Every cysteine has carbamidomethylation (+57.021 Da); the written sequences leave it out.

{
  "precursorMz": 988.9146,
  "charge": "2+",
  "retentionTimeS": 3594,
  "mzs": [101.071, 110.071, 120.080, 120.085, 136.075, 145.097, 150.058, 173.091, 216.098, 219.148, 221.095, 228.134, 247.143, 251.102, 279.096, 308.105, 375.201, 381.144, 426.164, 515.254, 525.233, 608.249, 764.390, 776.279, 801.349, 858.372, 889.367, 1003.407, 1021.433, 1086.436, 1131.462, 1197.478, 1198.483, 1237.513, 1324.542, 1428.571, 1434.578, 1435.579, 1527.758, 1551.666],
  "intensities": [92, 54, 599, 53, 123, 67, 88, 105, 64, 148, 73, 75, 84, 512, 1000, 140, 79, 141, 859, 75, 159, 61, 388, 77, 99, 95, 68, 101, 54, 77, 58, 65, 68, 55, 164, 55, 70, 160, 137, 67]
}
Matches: {"DYFVQSTDYGHDLNTAM": "strong"}
Modifications: none
Formula: C86H121N21O31S
Calculated monoisotopic mass: 1975.8258 Da
Precursor error: -5.6 ppm
Explained intensity: 77%
Protein: Spectrin beta chain (LOC116290061, A0A6P8HCV3)
Position in protein: 696-712
Cleavage: one end was not made by the enzyme
Residues the ladder does not order: D1-Y2, T7-D8, H11-D12, L13-T15
Fragment assignments:
101.07	immonium Q
110.07	immonium H
120.08	immonium F
136.08	immonium Y
145.10	int(TA-CO)
150.06	y1
173.09	int(TA)
216.10	int(QS)
219.15	int(FV-CO)
221.10	y2
228.13	int(VQ)
247.14	int(FV)
251.10	a2
279.10	b2
375.20	int(FVQ)
426.16	b3
525.23	b4
801.35	y7
858.37	y8
1021.43	y9
1237.51	y11
1324.54	y12
1428.57	b12
1434.58	y13-H2O
1435.58	y13-NH3
1551.67	y14

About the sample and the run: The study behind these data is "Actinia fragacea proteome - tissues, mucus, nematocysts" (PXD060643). Species: Actinia fragacea. The sample: extract: SDT buffer protein extract, trypsin digest. Enzyme: trypsin. Analysis was carried out on Q Exactive HF.